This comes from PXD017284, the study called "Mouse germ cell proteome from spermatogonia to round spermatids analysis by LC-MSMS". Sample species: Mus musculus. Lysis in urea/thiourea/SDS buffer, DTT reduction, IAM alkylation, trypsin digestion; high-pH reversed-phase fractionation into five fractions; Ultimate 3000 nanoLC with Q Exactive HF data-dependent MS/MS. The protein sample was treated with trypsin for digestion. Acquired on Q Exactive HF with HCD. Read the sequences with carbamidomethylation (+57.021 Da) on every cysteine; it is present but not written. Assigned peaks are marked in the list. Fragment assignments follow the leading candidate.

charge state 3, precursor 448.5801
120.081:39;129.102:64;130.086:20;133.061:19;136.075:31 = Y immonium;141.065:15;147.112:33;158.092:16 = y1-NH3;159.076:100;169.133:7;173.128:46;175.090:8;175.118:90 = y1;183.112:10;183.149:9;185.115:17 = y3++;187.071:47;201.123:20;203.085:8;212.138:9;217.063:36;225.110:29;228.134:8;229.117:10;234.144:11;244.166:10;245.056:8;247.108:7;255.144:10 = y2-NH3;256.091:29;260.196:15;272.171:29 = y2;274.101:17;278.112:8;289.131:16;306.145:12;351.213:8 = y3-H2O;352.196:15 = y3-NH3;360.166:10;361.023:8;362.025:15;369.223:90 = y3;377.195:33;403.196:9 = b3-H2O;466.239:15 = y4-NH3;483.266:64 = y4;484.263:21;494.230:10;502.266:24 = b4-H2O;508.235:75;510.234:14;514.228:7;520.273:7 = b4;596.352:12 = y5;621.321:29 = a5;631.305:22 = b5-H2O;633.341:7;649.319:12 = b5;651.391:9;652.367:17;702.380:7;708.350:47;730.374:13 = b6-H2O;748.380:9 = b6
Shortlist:
1. EYKVEVLNPPR, probability 99%
PTMs: none | Calculated monoisotopic mass: 1342.7245 Da | Precursor mass error: -4.5 ppm | Matched intensity: 35% | Bonds covered: 7 of 10 | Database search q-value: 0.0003 | Source protein: Ubiquitin-like domain-containing CTD phosphatase 1 (Ublcp1, Q8BGR9)